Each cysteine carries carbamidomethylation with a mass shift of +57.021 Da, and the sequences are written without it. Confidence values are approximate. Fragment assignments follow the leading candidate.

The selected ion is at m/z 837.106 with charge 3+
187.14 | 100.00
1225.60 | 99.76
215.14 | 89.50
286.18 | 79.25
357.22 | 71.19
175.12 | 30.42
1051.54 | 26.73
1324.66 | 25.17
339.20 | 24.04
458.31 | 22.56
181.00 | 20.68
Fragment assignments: 175.12 = y1; 187.14 = a2; 215.14 = b2; 286.18 = b3; 339.20 = b4-H2O; 357.22 = b4; 458.31 = y4; 1051.54 = y9; 1225.60 = y11; 1324.66 = y12
Candidate: TIAAIPEATAVFVSSDEMAFGLIR
Reliability: 90%
Alternative assignments: none close
Mods: none
Formula: C113H181N27O35S
Calculated monoisotopic mass: 2508.2934 Da
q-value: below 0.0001
Protein match: LacI family DNA-binding transcriptional regulator (NMQ05_02065, A0ACD4B7T4)
Neutral mass: 2508.296 Da

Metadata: The sample was prepared from Microbacterium sp. Conditions of this sample: strain: HG3. Digested with trypsin. Spectra were acquired on Q Exactive HF.